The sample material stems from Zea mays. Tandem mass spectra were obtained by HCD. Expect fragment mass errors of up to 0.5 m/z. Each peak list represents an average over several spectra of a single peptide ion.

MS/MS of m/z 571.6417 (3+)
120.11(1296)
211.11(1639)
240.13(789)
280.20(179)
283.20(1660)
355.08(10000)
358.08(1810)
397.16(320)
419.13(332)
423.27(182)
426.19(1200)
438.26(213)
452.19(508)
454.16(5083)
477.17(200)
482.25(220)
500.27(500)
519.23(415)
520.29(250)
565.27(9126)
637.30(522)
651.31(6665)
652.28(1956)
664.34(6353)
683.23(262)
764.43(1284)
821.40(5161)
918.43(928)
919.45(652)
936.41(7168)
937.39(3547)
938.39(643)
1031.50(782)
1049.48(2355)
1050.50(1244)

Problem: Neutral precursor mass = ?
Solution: Neutral mass: 1711.903 Da; formula: (m/z − 1.00728) × 3.

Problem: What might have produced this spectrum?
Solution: PLPQEVLDGIEDLFK (confident)

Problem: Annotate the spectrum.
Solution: imm(F) (120.11); b2 (211.11); a3 (280.20); b5^2+ (283.20); b4-NH3 (419.13); b5 (565.27); y5 (651.31); y5 iso1 (652.28); b6 (664.34); y6 (764.43); y7 (821.40); y8-H2O (918.43); y8 (936.41); y8 iso1 (937.39); y9-H2O (1031.50); y9 (1049.48); y9 iso1 (1050.50)

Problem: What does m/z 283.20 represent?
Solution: m/z 283.20 is labelled b5^2+, which refers to the first 5 residues (PLPQE), charge 2+.